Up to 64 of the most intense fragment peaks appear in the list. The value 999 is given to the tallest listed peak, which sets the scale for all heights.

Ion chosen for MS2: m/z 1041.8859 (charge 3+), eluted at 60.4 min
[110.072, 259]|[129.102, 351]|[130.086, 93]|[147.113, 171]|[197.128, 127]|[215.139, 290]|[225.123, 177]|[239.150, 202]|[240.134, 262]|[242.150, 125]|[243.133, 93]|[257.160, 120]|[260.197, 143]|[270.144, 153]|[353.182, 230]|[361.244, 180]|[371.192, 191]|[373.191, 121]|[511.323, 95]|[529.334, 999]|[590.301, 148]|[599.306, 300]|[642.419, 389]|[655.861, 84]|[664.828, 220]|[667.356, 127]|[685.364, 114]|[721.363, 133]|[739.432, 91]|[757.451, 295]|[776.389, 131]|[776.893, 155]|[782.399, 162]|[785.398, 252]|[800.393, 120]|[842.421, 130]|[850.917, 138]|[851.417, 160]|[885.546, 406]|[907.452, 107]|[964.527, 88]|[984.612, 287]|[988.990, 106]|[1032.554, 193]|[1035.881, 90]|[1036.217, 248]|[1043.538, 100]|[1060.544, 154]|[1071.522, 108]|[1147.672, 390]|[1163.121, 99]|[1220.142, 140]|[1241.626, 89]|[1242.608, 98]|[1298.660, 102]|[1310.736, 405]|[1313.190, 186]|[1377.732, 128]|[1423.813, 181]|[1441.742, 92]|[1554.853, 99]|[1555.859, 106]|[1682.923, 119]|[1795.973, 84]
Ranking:
  ELQKWDFIHMIQMLYYVKDIPATLK: almost certain
Measured neutral mass: 3122.636 Da
Order not shown by the fragments: E1-L2, F7-I8, P21-A22
Fragment ions: {"147.113": "y1", "260.197": "y2", "361.244": "y3", "529.334": "y5", "642.419": "y6", "757.451": "y7", "885.546": "y8", "984.612": "y9", "1147.672": "y10", "1310.736": "y11", "655.861": "y11^2", "1423.813": "y12", "1554.853": "y13", "1682.923": "y14", "1032.554": "y17^2", "1220.142": "y20^2", "1313.190": "y21^2", "243.133": "b2", "371.192": "b3", "685.364": "b5", "800.393": "b6", "1060.544": "b8", "599.306": "b9^2", "664.828": "b10^2", "1441.742": "b11", "721.363": "b11^2", "785.398": "b12^2", "850.917": "b13^2", "907.452": "b14^2", "988.990": "b15^2", "1241.626": "b19^2", "129.102": "y1-18", "130.086": "y1-17", "511.323": "y5-18", "739.432": "y7-18", "225.123": "b2-18", "353.182": "b3-18", "667.356": "b5-18", "590.301": "b9-18^2", "776.389": "b12-18^2", "776.893": "b12-17^2", "215.139": "a2", "1035.881": "p-18^3", "1036.217": "p-17^3", "242.150": "LQ internal", "257.160": "QK internal", "270.144": "PAT internal", "373.191": "MIQ internal", "110.072": "immonium H", "851.417": "b13^2 13C", "1555.859": "y13 13C"}

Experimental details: Material from Homo sapiens was analysed. Protein cleavage by trypsin. Fragmented using HCD.